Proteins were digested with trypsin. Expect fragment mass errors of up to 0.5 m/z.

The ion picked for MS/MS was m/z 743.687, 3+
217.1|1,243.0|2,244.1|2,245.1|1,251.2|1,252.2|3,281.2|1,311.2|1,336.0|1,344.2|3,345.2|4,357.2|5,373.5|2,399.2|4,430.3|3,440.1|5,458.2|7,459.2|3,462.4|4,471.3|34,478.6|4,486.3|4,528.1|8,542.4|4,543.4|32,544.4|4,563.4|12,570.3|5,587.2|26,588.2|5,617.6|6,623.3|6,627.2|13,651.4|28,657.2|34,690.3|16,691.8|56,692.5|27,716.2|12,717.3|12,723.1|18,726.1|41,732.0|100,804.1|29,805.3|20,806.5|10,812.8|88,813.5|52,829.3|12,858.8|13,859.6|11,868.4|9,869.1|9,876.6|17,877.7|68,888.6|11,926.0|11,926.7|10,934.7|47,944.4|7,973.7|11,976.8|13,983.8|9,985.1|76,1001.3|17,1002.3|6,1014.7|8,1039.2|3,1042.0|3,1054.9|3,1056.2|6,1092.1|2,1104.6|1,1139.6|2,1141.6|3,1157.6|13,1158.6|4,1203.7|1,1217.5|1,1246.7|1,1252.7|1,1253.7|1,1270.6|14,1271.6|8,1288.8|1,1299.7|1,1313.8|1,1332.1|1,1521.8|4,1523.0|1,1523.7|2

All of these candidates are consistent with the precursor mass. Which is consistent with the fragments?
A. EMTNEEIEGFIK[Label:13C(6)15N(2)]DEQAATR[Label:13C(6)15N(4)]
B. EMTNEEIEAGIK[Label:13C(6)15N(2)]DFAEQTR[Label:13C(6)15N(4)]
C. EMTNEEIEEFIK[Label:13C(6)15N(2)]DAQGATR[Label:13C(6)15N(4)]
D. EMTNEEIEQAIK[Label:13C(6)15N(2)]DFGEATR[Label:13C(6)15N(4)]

Final answer: D, EMTNEEIEQAIK[Label:13C(6)15N(2)]DFGEATR[Label:13C(6)15N(4)]. The number of matched b and y ions is 9 for A, 13 for B, 11 for C and 21 for D.

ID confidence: firm
Labelled peaks:
y3 +ATR[Label:13C(6)15N(4)]	357.2
y4 +E	486.3
y5 +G	543.4
y6 +F	690.3
y8(2+) +K[Label:13C(6)15N(2)]D	471.3
y9(2+) +I	528.1
y10(2+) +A	563.4
y11(2+) +Q	627.2
y12(2+) +E	691.8
y14(2+) +EI	812.8
y14(3+)	542.4
y15(2+) +E	877.7
y16(2+) +N	934.7
y17(2+) +T	985.1
y17(3+)	657.2
b9	1104.6
y14-H2O(2+)	804.1
b3-H2O	344.2
b4-H2O	458.2
b5-H2O	587.2
b6-H2O	716.2
b6-NH3	717.3
b7-H2O	829.3
b11-H2O	1270.6
b13-H2O	1521.8
y16-NH3(2+) or y16-H2O(2+)	926.0
y5+i	544.4
b11-H2O+i	1271.6